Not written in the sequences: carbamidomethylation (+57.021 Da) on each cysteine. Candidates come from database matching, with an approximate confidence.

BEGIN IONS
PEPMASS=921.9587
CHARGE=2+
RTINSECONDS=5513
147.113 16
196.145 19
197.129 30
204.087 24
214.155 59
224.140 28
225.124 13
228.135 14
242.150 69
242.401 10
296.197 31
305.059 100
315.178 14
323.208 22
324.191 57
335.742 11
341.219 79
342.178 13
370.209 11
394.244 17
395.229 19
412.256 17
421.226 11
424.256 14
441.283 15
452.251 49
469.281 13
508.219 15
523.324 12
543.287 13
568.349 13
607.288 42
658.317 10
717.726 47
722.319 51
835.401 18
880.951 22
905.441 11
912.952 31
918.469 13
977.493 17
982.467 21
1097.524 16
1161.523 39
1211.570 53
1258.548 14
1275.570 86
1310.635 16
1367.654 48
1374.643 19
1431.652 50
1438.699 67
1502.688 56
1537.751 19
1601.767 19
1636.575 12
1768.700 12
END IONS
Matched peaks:
- 1161.523: y(9)
- 1275.570: y(10) +N
- 1374.643: y(11) +V
- 1431.652: y(12) +G
- 1502.688: y(13) +A
- 1601.767: y(14) +V
- 242.150: b(2) +QL
- 341.219: b(3) +V
- 412.256: b(4) +A
- 469.281: b(5) +G
- 568.349: b(6) +V
- 1258.548: y(10)-NH3
- 224.140: b(2)-H2O
- 225.124: b(2)-NH3
- 323.208: b(3)-H2O
- 324.191: b(3)-NH3
- 394.244: b(4)-H2O
- 395.229: b(4)-NH3
- 452.251: b(5)-NH3
- 214.155: a(2)
- 441.283: a(5)
- 912.952: p-H2O^2+
- 228.135: VAG internal
- 342.178: AGVN internal
Likeliest peptide: QLVAGVNYFLDVEM(diox)GR - 0.35
Neutral mass: 1841.903 Da

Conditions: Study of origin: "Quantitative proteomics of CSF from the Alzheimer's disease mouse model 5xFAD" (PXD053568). Sampled organism(s): Mus musculus. Recorded for this sample: material: cerebrospinal fluid. Protein cleavage by trypsin. Note that the data were acquired on Q Exactive HF with HCD fragmentation.